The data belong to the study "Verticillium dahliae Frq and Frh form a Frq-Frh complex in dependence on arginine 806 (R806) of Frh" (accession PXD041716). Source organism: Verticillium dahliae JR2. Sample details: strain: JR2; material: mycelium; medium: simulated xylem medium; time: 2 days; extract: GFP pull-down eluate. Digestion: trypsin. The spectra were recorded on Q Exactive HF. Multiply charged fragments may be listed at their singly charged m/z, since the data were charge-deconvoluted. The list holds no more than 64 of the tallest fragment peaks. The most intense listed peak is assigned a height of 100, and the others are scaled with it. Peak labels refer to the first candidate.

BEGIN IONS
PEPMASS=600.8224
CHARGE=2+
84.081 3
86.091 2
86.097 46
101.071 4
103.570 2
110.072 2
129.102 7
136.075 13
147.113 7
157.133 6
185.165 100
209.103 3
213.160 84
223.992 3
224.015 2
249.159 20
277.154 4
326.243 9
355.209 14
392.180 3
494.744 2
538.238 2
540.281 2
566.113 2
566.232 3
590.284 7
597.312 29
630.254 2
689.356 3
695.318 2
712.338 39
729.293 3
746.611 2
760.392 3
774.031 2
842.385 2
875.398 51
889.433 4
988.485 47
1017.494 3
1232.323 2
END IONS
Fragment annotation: 147.11 y1 +K | 355.21 y3 +HA | 597.31 y6 +GGQ | 712.34 y7 +D | 875.40 y8 +Y | 988.49 y9 +L | 494.74 y9^2 | 213.16 b2 +LV | 326.24 b3 +L | 129.10 y1-18 | 695.32 y7-17 | 185.17 a2 | 209.10 HA internal | 249.16 LY-28 internal | 277.15 LY internal | 392.18 LYD internal | 84.08 Imm-K-17 | 86.10 Imm-L/I | 101.07 Imm-Q | 110.07 Imm-H | 136.08 Imm-Y
Best hit: LVLYDGGQHAK
Chance of being right: 99%
Modified residues: none
Precursor error: +0.3 ppm
Share of listed intensity explained: 90%
Backbone bonds with an ion: 6 of 10
Neutral mass: 1199.630 Da
Order not fixed by the main ion series: L1-V2, G6-Q8, H9-A10